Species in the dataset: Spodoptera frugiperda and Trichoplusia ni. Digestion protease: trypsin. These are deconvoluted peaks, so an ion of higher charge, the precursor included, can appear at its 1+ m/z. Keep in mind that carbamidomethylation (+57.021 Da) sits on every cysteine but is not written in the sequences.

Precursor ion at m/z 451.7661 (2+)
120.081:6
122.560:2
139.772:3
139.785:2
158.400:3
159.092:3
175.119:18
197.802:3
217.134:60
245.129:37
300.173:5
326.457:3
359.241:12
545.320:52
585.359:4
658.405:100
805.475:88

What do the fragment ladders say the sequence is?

Precursor at m/z 451.7661 and 2+, hence neutral mass 901.518 Da.

y ions: C-terminus first, starting mass water plus a proton (19.018):
y1 175.119: +156.101 = R
y3 359.241: +184.122 = tentatively A + L/I, order unknown
y4 545.320: +186.079 = W
y5 658.405: +113.085 = L/I
y6 805.475: +147.070 = F
Taking the last y ion from MH+ leaves 97.05 = P

Combined: PFLW<184.122>R. These steps give only the mass of each gap. L stands for leucine or isoleucine, which have the same mass.

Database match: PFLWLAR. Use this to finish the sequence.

184.122: LA, 184.121 by calculation
Its calculated mass is 901.517 Da, and the precursor gives 901.518.

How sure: 0.99
Ions assigned:
658.405,y5+
805.475,y6+
217.134,a2+
545.320,y4+
245.129,b2+
175.119,y1+
359.241,y3+
120.081,imm F
300.173,int. LW
159.092,imm W